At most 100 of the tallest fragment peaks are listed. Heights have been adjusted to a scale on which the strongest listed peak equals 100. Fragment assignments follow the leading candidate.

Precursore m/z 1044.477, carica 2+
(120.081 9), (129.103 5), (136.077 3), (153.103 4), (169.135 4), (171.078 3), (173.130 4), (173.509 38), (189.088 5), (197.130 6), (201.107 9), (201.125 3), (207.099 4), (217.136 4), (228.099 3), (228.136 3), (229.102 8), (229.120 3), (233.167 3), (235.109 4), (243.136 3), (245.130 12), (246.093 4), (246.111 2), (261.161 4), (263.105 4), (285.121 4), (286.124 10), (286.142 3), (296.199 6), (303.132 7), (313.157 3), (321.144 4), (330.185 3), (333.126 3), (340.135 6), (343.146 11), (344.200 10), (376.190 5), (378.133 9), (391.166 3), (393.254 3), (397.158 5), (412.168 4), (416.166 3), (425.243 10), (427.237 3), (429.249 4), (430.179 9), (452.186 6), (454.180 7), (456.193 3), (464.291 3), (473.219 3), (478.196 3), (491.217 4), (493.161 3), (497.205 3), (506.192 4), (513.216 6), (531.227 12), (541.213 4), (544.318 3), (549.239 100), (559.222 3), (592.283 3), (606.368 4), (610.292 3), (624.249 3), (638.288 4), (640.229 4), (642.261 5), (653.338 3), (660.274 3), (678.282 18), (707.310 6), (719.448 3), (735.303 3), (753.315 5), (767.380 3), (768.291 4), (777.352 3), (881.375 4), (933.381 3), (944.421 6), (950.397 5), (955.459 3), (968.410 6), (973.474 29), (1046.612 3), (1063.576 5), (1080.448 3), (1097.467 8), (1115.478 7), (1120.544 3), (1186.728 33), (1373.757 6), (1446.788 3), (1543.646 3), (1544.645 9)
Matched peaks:
y6	549.239
y10	973.474
y7	678.282
internal-FP	245.130
y6-H2O	531.227
internal-PMGG	343.146
internal-PVVE	425.243
internal-PMG	286.124
internal-FPV	344.200
internal-PMGGS	430.179
internal-FDD	378.133
internal-PM-CO	201.107
immonium F	120.081
b9-H2O	1097.467
internal-PM	229.102
y4-H2O	303.132
b9	1115.478
internal-PV	197.130
b8	968.410
internal-PVV	296.199
y5	452.186
b3	376.190
b6	753.315
b8-H2O	950.397
y2-H2O	189.088
b7	881.375
b4	491.217
internal-MGG	246.093
b5	638.288
internal-FD	263.105
y2	207.099
internal-FP-CO	217.136
internal-SF	235.109
y4	321.144
internal-DFDQ	506.192
internal-PV-CO	169.135
b2	261.161
y10-H2O	955.459
a2	233.167
y8	777.352
internal-DDFD	493.161
a5	610.292
internal-FDQ	391.166
y11	1120.544
internal-VE	229.120
y7-H2O	660.274
b6-H2O	735.303
internal-VE-CO	201.125
internal-MGGS	333.126
internal-PVVEPM	653.338
internal-FDQS	478.196
y3-H2O	246.111
Candidates:
1. LFDDFDQSFPVVEPMGGST (0.99)
Modified residues: none; Chemical formula: C94H134N20O32S; Calculated mass: 2086.9194 Da; Cleavages seen: 14 of 18; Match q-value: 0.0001; Precursor neutral mass: 2086.939 Da

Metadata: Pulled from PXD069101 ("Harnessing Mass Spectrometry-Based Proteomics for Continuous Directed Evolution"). The sample was taken from Saccharomyces cerevisiae. Experimental condition: method: nano C18 LC, Orbitrap Fusion DDA, label-free. Digest: trypsin. Fragmentation: HCD.